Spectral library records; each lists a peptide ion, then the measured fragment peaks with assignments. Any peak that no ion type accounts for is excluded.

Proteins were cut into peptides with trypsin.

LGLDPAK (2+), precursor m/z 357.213
129.102 / 0.274 <y1-H2O>
141.101 / 0.047 <int. PA-CO>
143.118 / 0.106 <a2>
147.113 / 0.252 <y1>
169.097 / 0.074 <int. PA>
201.123 / 0.025 <y2-NH3>
213.088 / 0.040 <int. DP>
218.150 / 0.092 <y2>
297.193 / 0.051 <y3-H2O>
315.203 / 0.901 <y3>
383.195 / 0.028 <int. GLDP>
399.227 / 0.051 <b4>
412.219 / 0.027 <y4-H2O>
430.230 / 0.121 <y4>
543.313 / 0.122 <y5>
600.335 / 1.000 <y6>
Conf.: 99%

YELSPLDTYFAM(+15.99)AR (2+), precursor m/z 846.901
136.076 / 0.276 <imm Y>
183.148 / 0.089 <int. PL-CO>
201.122 / 0.082 <int. LS>
211.143 / 0.039 <int. PL>
246.157 / 0.025 <y2>
265.119 / 0.261 <a2>
293.113 / 0.574 <b2>
298.177 / 0.017 <int. LSP>
312.155 / 0.036 <int. ELS-H2O>
326.171 / 0.069 <int. PLD>
330.167 / 0.028 <int. ELS>
380.145 / 0.023 <int. DTY>
406.198 / 0.122 <b3>
427.216 / 0.024 <int. ELSP>
464.229 / 0.061 <y4>
475.217 / 0.051 <b4-H2O>
493.228 / 0.070 <b4>
590.279 / 0.026 <b5>
611.295 / 0.121 <y5>
710.360 / 0.039 <y6-CH4SO>
774.361 / 0.111 <y6>
811.409 / 0.099 <y7-CH4SO>
875.406 / 0.167 <y7>
926.436 / 0.097 <y8-CH4SO>
972.431 / 0.021 <y8-H2O>
990.435 / 0.245 <y8>
1039.524 / 0.052 <y9-CH4SO>
1103.517 / 0.113 <y9>
1136.573 / 0.568 <y10-CH4SO>
1182.558 / 0.075 <y10-H2O>
1200.573 / 1.000 <y10>
1223.606 / 0.174 <y11-CH4SO>
1269.596 / 0.027 <y11-H2O>
1287.601 / 0.298 <y11>
1336.691 / 0.081 <y12-CH4SO>
1400.689 / 0.098 <y12>
Conf.: 99%

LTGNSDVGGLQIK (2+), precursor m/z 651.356
101.071 / 0.032 <imm Q>
129.102 / 0.204 <y1-H2O>
147.113 / 0.140 <y1>
159.076 / 0.050 <int. TG>
172.071 / 0.054 <int. GN>
187.144 / 0.512 <a2>
197.128 / 0.084 <b2-H2O>
202.082 / 0.034 <int. NS>
215.139 / 0.327 <b2>
254.149 / 0.138 <b3-H2O>
260.196 / 0.118 <y2>
273.120 / 0.087 <int. TGN>
317.110 / 0.022 <int. NSD>
360.151 / 0.036 <int. TGNS>
371.231 / 0.077 <y3-NH3>
374.129 / 0.034 <int. GNSD>
388.256 / 0.130 <y3>
501.339 / 0.055 <y4>
558.358 / 0.160 <y5>
615.382 / 0.930 <y6>
714.450 / 0.551 <y7>
801.380 / 0.033 <b9>
829.479 / 0.440 <y8>
898.496 / 0.048 <y9-H2O>
916.510 / 0.513 <y9>
1012.541 / 0.035 <y10-H2O>
1013.532 / 0.067 <y10-NH3>
1030.553 / 0.166 <y10>
1069.567 / 0.032 <y11-H2O>
1070.550 / 0.182 <y11-NH3>
1087.573 / 1.000 <y11>
1170.601 / 0.075 <y12-H2O>
1188.627 / 0.263 <y12>
Conf.: 99%

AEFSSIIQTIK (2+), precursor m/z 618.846
120.081 / 1.000 <imm F>
201.091 / 0.823 <b2>
361.245 / 0.153 <y3>
602.388 / 0.449 <y5>
715.472 / 0.223 <y6>
802.508 / 0.577 <y7>
889.540 / 0.845 <y8>
1036.600 / 0.514 <y9>
Conf.: 99%